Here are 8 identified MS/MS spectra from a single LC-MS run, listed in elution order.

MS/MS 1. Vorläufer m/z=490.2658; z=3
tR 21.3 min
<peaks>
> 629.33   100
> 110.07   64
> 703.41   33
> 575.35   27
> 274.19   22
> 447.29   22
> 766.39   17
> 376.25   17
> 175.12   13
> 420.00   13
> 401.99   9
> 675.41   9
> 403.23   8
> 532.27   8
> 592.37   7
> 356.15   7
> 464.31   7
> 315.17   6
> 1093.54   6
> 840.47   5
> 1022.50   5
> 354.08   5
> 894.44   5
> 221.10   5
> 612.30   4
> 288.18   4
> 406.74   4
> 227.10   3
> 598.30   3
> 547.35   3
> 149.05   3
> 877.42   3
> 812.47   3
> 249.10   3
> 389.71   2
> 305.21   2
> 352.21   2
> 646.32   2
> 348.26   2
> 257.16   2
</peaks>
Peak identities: y1 at 175.12, y2 at 274.19, y3 at 403.23, y4 at 532.27, y5 at 629.33, y5^2+ at 315.17, y6 at 766.39, y7 at 894.44, y8 at 1022.50, y9 at 1093.54, b1 at 376.25, b2 at 447.29, b3 at 575.35, b4 at 703.41, b5 at 840.47, b8^2+ at 598.30, y2-NH3 at 257.16, y5-NH3 at 612.30, y7-NH3 at 877.42, a1 at 348.26, a3 at 547.35, a4 at 675.41, a5 at 812.47, int. PE at 227.10, int. PEE at 356.15, imm(H) at 110.07, tag ion at 305.21
Putative peptide: [TMTpro]-AAQQHPEEVR (confidence 0.99)
Intensity explained: 86%
Bonds covered: 9 of 9

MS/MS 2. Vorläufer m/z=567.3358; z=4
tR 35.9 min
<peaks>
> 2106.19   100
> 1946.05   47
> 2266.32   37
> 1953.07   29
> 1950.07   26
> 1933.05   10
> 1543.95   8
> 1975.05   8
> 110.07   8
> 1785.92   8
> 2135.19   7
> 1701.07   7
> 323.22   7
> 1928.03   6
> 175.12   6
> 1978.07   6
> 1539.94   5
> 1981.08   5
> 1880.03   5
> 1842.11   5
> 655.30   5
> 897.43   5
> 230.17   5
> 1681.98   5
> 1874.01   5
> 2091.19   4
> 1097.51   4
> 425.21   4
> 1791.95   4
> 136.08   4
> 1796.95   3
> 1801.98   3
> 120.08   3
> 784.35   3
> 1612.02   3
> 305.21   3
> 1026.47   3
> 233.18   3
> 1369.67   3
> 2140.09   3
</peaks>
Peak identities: y1 at 175.12, y3 at 425.21, y5 at 655.30, y6 at 784.35, y7 at 897.43, y8 at 1026.47, y9 at 1097.51, b6 at 1612.02, b8 at 1842.11, precursor at 2266.32, imm(Y) at 136.08, tag ion at 305.21
Putative peptide: [TMTpro]-K[TMTpro]K[TMTpro]AEIETEYSR (confidence 0.90)
Intensity explained: 19%
Bonds covered: 7 of 10

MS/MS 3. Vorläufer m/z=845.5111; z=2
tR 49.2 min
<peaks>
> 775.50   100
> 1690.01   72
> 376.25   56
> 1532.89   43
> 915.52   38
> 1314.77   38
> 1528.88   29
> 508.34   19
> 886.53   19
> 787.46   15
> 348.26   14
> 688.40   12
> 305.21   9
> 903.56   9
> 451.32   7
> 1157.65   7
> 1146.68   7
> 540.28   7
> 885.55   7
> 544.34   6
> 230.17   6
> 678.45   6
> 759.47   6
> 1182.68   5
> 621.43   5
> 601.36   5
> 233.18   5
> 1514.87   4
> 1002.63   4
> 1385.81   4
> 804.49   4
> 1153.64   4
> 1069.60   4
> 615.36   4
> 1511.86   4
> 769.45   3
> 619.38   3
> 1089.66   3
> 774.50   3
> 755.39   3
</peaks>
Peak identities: y1 at 451.32, y2 at 508.34, y3 at 621.43, y4 at 678.45, y5 at 775.50, y6 at 903.56, y7 at 1002.63, y8 at 1089.66, y9 at 1146.68, y11 at 1314.77, b1 at 376.25, b3 at 544.34, b4 at 601.36, b5 at 688.40, b6 at 787.46, b7 at 915.52, b9 at 1069.60, b10 at 1182.68, y6-NH3 at 886.53, b6-H2O at 769.45, a1 at 348.26, a6 at 759.47, precursor at 1690.01, int. PAGSVQ at 540.28, tag ion at 305.21
Putative peptide: [TMTpro]-APAGSVQPGLGK[TMTpro] (confidence 0.99)
Intensity explained: 78%
Bonds covered: 10 of 11

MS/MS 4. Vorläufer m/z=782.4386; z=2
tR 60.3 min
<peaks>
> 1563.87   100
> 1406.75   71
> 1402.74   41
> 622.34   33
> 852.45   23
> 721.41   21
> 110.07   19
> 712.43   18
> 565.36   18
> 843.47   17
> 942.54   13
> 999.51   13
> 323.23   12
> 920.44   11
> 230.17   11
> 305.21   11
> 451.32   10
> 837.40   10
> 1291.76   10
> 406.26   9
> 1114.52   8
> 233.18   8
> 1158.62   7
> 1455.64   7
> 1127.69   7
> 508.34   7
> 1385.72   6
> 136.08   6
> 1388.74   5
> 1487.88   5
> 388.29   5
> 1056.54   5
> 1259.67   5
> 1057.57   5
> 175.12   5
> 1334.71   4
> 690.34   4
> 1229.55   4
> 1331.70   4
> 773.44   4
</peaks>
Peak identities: y1 at 451.32, y2 at 508.34, y3 at 565.36, y4 at 712.43, y5 at 843.47, y6 at 942.54, y7 at 1057.57, y8 at 1158.62, b1 at 406.26, b3 at 622.34, b4 at 721.41, b5 at 852.45, b6 at 999.51, b7 at 1056.54, precursor-H2O^2+ at 773.44, precursor at 1563.87, tag ion at 305.21
Putative peptide: [TMTpro]-TTDVMFGGK[TMTpro] (confidence 0.99)
Intensity explained: 54%
Bonds covered: 8 of 8

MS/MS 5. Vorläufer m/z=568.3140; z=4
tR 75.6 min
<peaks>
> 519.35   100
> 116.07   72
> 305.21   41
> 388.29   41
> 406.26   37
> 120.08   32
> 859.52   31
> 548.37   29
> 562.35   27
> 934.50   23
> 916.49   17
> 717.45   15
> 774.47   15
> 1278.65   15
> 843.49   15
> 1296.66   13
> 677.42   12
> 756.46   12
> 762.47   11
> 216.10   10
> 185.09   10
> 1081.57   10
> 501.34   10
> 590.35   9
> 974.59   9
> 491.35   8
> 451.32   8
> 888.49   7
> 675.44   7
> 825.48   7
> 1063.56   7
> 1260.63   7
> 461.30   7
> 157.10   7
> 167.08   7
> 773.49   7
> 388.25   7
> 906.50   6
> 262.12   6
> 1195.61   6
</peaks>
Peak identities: y1 at 116.07, y2 at 548.37, y3 at 677.42, y6 at 974.59, b1 at 406.26, b2 at 519.35, b4 at 717.45, b5 at 774.47, b6 at 934.50, b7 at 1081.57, b8 at 1195.61, b9 at 1296.66, y5-H2O at 859.52, b2-H2O at 501.34, b5-H2O at 756.46, b6-H2O at 916.49, b7-H2O at 1063.56, b9-H2O at 1278.65, a2 at 491.35, a6 at 906.50, int. PS-CO at 157.10, int. PS-H2O at 167.08, int. PS at 185.09, int. NT at 216.10, int. FN at 262.12, int. EK[TMTpro] at 562.35, int. IEK[TMTpro] at 675.44, int. SIEK[TMTpro] at 762.47, imm(F) at 120.08, tag ion at 305.21
Putative peptide: [TMTpro]-TLPTGC[Carbamidomethyl]FNTPSIEK[TMTpro]P (confidence 0.99)
Intensity explained: 84%
Bonds covered: 11 of 14

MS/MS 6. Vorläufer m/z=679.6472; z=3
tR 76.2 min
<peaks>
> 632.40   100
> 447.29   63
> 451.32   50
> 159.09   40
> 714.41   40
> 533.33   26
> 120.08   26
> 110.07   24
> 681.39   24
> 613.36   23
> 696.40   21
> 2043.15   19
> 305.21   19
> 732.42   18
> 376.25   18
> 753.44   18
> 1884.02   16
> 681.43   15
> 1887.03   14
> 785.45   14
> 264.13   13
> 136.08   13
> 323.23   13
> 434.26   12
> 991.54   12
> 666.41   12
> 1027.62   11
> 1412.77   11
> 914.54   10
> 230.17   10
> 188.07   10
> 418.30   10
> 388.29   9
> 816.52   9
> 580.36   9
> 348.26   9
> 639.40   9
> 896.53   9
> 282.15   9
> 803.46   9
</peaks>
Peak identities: b1 at 376.25, b2 at 447.29, b5 at 732.42, b6 at 803.46, b4-H2O at 613.36, b5-H2O at 714.41, b6-H2O at 785.45, a1 at 348.26, imm(W) at 159.09, tag ion at 305.21
Putative peptide: [TMTpro]-AAPSTAADEGWDNQNW (confidence 0.90)
Intensity explained: 32%
Bonds covered: 4 of 15

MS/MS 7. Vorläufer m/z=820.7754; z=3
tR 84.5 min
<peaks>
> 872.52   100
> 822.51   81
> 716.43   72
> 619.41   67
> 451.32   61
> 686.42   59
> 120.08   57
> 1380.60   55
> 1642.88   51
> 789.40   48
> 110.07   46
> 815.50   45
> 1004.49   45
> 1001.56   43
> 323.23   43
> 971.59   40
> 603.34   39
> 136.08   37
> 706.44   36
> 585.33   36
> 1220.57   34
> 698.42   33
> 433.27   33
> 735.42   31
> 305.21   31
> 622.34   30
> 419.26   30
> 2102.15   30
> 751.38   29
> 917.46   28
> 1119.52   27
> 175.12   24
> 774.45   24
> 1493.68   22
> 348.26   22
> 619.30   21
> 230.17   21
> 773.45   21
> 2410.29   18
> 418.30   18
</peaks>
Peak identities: y1 at 451.32, y3 at 619.41, y4 at 706.44, b2 at 433.27, b5 at 686.42, b6 at 773.45, b8 at 1001.56, imm(Y) at 136.08, tag ion at 305.21
Putative peptide: [TMTpro]-GAPGVSIDMNITYMSPAK[TMTpro] (confidence 0.90)
Intensity explained: 24%
Bonds covered: 7 of 17

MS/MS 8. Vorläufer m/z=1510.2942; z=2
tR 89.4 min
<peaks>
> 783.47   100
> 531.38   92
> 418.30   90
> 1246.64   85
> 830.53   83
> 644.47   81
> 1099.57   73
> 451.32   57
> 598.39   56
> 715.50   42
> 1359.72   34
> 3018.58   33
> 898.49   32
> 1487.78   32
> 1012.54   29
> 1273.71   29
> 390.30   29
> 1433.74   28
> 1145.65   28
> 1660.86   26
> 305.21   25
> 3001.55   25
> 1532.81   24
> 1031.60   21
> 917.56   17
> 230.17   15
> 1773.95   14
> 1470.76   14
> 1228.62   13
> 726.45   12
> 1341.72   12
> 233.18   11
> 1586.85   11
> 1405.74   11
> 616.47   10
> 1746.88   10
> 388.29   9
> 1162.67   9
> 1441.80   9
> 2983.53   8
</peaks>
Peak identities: y1 at 451.32, y2 at 598.39, y3 at 726.45, y4 at 783.47, y5 at 898.49, y6 at 1012.54, y7 at 1099.57, y8 at 1246.64, y9 at 1359.72, y10 at 1487.78, y11 at 1586.85, y12 at 1746.88, b1 at 418.30, b2 at 531.38, b3 at 644.47, b4 at 715.50, b5 at 830.53, b6 at 917.56, b7 at 1031.60, b8 at 1145.65, b9 at 1273.71, b10 at 1433.74, b11 at 1532.81, b12 at 1660.86, b13 at 1773.95, y9-H2O at 1341.72, y10-NH3 at 1470.76, a1 at 390.30, a3 at 616.47, a10 at 1405.74, tag ion at 305.21
Putative peptide: [TMTpro]-ILIADSNNQC[Carbamidomethyl]VQIFSNDGQFK[TMTpro] (confidence 0.99)
Intensity explained: 90%
Bonds covered: 20 of 20

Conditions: Organism of origin: Rattus norvegicus. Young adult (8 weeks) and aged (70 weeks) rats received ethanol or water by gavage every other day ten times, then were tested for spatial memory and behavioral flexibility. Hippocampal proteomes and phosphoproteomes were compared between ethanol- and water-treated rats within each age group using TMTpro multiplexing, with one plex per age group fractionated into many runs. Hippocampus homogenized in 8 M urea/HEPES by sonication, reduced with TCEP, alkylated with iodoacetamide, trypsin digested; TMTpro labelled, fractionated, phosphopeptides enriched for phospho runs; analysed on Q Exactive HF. Conditions of this sample: material: hippocampus; time: aged (70 weeks old at start); tmt mix: ethanol gavage and water gavage rats; fraction: 9. Protease used: trypsin. The data come from Q Exactive HF.